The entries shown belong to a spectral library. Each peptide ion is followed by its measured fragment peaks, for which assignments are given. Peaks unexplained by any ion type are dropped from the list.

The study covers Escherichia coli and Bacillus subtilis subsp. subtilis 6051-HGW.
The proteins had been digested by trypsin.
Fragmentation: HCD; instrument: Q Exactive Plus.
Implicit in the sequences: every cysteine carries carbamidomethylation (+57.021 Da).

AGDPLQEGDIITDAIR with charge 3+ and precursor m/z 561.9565
1. x=175.1182 y=0.126 y1
2. x=183.1487 y=0.036 int. PL-CO
3. x=211.1443 y=0.024 int. PL
4. x=217.0816 y=0.025 int. TD
5. x=244.0924 y=0.089 b3
6. x=258.1075 y=0.024 int. QE
7. x=288.1170 y=0.022 int. TDA
8. x=288.2035 y=0.029 y2
9. x=339.2035 y=0.108 int. PLQ
10. x=359.2396 y=0.370 y3
11. x=430.1560 y=0.036 int. QEGD
12. x=454.2292 y=0.108 b5
13. x=468.2463 y=0.033 int. PLQE
14. x=474.2666 y=0.259 y4
15. x=575.3144 y=1.000 y5
16. x=582.2890 y=0.140 b6
17. x=640.2963 y=0.123 int. PLQEGD
18. x=670.3873 y=0.033 y6-H2O
19. x=688.3978 y=0.369 y6
20. x=711.3340 y=0.090 b7
21. x=801.4869 y=0.036 y7
22. x=883.3753 y=0.204 b9
23. x=973.5198 y=0.028 y9
24. x=996.4591 y=0.272 b10
Confidence: very strong

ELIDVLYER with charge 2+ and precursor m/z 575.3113
1. x=84.0456 y=0.123 immonium E-H2O
2. x=86.0970 y=1.000 immonium L/I
3. x=136.0762 y=0.076 immonium Y
4. x=175.1186 y=0.147 y1
5. x=215.1390 y=0.576 a2
6. x=225.1228 y=0.071 b2-H2O
7. x=229.1182 y=0.208 int. ID
8. x=243.1346 y=0.350 b2
9. x=304.1630 y=0.065 y2
10. x=328.1872 y=0.050 int. IDV
11. x=338.2066 y=0.050 b3-H2O
12. x=450.1924 y=0.041 y3-NH3
13. x=453.2328 y=0.209 b4-H2O
14. x=467.2239 y=0.319 y3
15. x=580.3103 y=0.524 y4
16. x=679.3734 y=0.329 y5
17. x=794.4072 y=0.623 y6
18. x=907.4761 y=0.285 y7
Confidence: very strong